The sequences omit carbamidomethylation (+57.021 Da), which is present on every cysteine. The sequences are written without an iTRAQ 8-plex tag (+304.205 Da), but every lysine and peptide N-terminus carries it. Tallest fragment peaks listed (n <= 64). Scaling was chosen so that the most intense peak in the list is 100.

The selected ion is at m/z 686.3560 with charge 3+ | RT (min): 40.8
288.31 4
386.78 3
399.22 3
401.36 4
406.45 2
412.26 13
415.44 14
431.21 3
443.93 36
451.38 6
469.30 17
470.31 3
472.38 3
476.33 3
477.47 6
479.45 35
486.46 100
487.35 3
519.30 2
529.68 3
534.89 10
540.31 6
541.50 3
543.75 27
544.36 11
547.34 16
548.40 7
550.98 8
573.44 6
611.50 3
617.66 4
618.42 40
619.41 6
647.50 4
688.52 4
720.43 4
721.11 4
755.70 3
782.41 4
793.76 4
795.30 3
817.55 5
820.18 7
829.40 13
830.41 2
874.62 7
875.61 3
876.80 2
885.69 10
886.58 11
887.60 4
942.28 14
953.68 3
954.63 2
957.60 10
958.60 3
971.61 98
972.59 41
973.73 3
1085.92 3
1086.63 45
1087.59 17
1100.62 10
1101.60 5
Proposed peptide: GGGAAGPGGAEPGEDTALLR
Probability: 0.99
Runners-up: none
PTMs: only the fixed ones | Monoisotopic mass: 2056.0492 Da | Share of listed intensity explained: 80% | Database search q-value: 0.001 | Precursor neutral mass: 2056.046 Da | Order not shown by the fragments: G1-G3, G6-G8, A17-L18
Annotation:
486.46: y9^2+
971.61: y9
1086.63: b11
972.59: y9 isotope
618.42: b5
443.93: b9^2+
479.45: b10^2+
543.75: b11^2+
1087.59: b11 isotope
547.34: b4
415.44: b8^2+
942.28: b19^2+
886.58: b9
534.89: b11-H2O^2+
885.69: b18^2+
957.60: b10
1100.62: y10
550.98: y10^2+
874.62: y8
548.40: b4 isotope
619.41: b5 isotope
573.44: y5
817.55: y7
1101.60: y10 isotope
288.31: y2
688.52: y6
720.43: y15^2+
887.60: b9 isotope
958.60: b10 isotope
476.33: b3
472.38: y4
875.61: y8 isotope

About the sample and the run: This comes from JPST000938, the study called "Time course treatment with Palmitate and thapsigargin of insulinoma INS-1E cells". Organism(s): Rattus rattus. Sample conditions: material: INS-1E insulinoma cells; strain: INS-1E. Proteins were cut into peptides with trypsin. Instrument = LTQ Orbitrap Velos; fragmentation = CID. Fragment tolerance: 0.5 m/z.